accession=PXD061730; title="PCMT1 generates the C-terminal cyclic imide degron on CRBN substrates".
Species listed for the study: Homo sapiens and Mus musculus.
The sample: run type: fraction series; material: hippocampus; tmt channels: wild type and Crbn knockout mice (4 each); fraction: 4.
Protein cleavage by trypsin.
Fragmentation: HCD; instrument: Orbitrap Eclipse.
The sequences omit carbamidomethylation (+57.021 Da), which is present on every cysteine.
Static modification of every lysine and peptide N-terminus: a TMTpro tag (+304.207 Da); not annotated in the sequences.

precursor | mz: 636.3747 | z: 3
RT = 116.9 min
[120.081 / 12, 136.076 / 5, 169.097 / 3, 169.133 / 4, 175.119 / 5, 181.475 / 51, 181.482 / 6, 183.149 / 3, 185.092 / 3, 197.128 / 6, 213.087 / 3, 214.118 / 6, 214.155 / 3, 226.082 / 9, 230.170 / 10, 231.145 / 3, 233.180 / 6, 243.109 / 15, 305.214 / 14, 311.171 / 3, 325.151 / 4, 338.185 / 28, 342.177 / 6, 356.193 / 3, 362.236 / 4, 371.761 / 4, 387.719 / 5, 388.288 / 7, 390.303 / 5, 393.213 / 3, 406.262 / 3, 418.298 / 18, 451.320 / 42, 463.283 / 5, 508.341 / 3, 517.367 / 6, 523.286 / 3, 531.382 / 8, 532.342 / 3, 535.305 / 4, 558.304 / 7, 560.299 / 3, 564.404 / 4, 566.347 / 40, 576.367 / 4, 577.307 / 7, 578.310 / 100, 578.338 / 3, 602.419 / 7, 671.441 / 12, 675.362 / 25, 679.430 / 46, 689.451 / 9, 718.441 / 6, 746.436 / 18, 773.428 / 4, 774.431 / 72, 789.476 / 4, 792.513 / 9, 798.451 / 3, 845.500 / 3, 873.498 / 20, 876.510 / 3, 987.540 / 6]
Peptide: GTDPVVNQIIDK
Confidence: 0.99
Alternatives: none found
PTMs: only the fixed ones | Monoisotopic mass: 1906.1021 Da | Bonds covered: 11 of 11 | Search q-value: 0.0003 | Protein's organism: Mus musculus | Stretches of unproven order: none
Interpreted peaks:
m/z 451.320: y1
m/z 566.347: y2
m/z 679.430: y3
m/z 792.513: y4
m/z 362.236: b1
m/z 463.283: b2
m/z 578.310: b3
m/z 675.362: b4
m/z 774.431: b5
m/z 873.498: b6
m/z 987.540: b7
m/z 560.299: b3-H2O
m/z 746.436: a5
m/z 845.500: a6
m/z 169.133: internal PV-CO
m/z 185.092: internal DP-CO
m/z 197.128: internal PV
m/z 213.087: internal DP
m/z 214.118: internal VN
m/z 243.109: internal NQ
m/z 342.177: internal VNQ
m/z 356.193: internal NQI
m/z 305.214: whole tag